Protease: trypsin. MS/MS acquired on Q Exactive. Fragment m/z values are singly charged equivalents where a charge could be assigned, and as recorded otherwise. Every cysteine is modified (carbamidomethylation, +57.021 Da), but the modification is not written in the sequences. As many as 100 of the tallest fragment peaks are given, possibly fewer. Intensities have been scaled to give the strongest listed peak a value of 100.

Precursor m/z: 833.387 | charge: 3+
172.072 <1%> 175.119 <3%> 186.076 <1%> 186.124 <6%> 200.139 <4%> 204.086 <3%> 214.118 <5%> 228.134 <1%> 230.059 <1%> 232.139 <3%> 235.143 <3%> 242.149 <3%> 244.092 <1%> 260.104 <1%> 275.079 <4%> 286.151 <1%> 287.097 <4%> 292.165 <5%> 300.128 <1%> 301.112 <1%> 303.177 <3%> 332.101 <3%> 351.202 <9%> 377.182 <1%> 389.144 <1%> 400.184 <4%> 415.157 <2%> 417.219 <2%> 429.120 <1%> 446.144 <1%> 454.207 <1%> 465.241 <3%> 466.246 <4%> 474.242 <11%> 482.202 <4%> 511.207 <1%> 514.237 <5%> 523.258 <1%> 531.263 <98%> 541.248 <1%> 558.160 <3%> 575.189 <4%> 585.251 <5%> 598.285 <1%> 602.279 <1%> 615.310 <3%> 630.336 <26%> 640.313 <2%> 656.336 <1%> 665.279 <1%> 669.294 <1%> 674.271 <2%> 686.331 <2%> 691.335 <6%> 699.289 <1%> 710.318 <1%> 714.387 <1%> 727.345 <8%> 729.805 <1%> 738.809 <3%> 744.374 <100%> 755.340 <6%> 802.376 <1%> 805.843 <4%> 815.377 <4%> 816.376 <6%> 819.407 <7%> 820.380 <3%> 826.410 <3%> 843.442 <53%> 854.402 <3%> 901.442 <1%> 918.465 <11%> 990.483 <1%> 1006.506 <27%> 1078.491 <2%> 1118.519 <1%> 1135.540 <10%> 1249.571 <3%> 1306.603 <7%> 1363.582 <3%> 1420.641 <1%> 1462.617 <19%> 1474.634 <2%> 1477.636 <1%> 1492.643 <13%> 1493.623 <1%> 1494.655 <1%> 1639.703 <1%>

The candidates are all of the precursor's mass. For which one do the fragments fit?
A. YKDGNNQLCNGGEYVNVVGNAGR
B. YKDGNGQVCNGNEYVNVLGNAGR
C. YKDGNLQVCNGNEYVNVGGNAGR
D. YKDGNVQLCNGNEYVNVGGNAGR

The answer is YKDGNLQVCNGNEYVNVGGNAGR, option C. The b and y ions that match come to 6 for A, 6 for B, 21 for C and 19 for D.

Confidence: 0.99
Ion assignments:
  744.374 y8
  531.263 y6
  843.442 y9
  1006.506 y10
  630.336 y7
  1492.643 b13
  918.465 b8
  474.242 y5
  1135.540 y11
  727.345 y8-NH3
  819.407 b7
  1306.603 y13
  691.335 b6
  186.124 int. VN-CO
  514.237 y6-NH3
  292.165 b2
  214.118 int. VN
  287.097 int. DGN
  200.139 int. NL-CO
  400.184 int. DGNL
  275.079 int. CN
  175.119 y1
  303.177 y3
  332.101 int. CNG
  232.139 y2
  1249.571 b11
  826.410 y9-NH3
  242.149 int. LQ
  1363.582 b12
  1078.491 b9
  1474.634 b13-H2O
  417.219 y4
  415.157 int. NGNE
  901.442 b8-NH3
  172.072 int. GN
  244.092 int. NE
  802.376 b7-NH3
  228.134 int. NL
  301.112 int. GNE
  1420.641 y14
  446.144 int. CNGN
  260.104 int. VC
  300.128 int. GGNA
  377.182 int. YVN
  1118.519 y11-NH3
  286.151 y3-NH3